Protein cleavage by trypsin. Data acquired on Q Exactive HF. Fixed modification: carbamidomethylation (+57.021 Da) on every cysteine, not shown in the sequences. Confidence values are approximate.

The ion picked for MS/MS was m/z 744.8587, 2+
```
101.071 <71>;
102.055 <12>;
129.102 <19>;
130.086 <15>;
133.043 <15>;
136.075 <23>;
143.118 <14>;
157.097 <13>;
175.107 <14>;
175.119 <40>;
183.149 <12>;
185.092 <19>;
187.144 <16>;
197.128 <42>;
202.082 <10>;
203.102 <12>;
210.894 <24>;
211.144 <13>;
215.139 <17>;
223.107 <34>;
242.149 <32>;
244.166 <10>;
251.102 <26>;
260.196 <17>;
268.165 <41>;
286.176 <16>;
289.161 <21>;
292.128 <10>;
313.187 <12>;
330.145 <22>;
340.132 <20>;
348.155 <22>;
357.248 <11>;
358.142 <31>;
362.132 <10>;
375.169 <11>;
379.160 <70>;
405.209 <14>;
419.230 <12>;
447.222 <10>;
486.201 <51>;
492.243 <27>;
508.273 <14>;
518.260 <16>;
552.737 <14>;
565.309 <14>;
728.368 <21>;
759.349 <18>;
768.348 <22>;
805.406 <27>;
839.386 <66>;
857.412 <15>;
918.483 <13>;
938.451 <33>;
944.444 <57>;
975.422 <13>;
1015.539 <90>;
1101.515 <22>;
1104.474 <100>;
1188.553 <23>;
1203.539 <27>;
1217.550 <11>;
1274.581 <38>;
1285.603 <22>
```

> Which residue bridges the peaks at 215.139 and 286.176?
The gap is 71.037, which matches alanine (A), residue mass 71.037.

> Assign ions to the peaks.
102.055: immonium E; 133.043: immonium C(cam); 136.075: immonium Y; 175.119: y1; 187.144: a2; 197.128: b2-18; 215.139: b2; 268.165: b3-18; 286.176: b3; 289.161: y3; 552.737: y9^2+; 565.309: y5; 728.368: y6; 857.412: y7; 944.444: y8; 1104.474: y9; 1203.539: y10; 1274.581: y11

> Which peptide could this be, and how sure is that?
ITAVCSEYYIGGR
Assignment confidence: secure